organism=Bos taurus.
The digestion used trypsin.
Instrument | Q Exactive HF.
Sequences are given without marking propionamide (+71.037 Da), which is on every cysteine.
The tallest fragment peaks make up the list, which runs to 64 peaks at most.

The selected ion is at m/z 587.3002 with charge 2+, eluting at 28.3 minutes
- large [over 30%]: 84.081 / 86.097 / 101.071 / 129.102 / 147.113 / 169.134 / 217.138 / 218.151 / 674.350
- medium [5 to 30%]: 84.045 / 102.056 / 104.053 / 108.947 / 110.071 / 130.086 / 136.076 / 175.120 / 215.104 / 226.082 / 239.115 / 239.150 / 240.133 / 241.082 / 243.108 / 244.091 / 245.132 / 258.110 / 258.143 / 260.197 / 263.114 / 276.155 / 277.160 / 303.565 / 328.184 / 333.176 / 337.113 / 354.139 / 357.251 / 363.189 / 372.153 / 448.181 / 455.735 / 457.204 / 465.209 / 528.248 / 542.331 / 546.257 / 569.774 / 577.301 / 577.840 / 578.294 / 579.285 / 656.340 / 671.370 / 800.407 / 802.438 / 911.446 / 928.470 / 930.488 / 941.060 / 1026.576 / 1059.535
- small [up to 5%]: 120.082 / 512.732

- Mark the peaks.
  674.35 [y6], 129.10 [y1-H2O], 147.11 [y1], 218.15 [y2], 84.08 [immonium K-NH3], 101.07 [immonium Q], 226.08 [b2-H2O], 130.09 [y1-NH3], 457.20 [int. PPFD], 84.05 [immonium E-H2O], 578.29 [precursor-H2O^2], 354.14 [b3-H2O], 656.34 [y6-H2O], 802.44 [y7], 102.06 [a1], 577.30 [y5], 244.09 [b2], 528.25 [int. PPFDA], 372.15 [b3], 333.18 [y3], 930.49 [y8], 579.29 [b5-H2O], 120.08 [immonium F]

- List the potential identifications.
  - ENQKPPFDAK, very strong

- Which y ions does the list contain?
  y1, y2, y3, y5, y6, y7 and y8.

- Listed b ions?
  b2 and b3.

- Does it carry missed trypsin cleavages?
  No missed cleavages.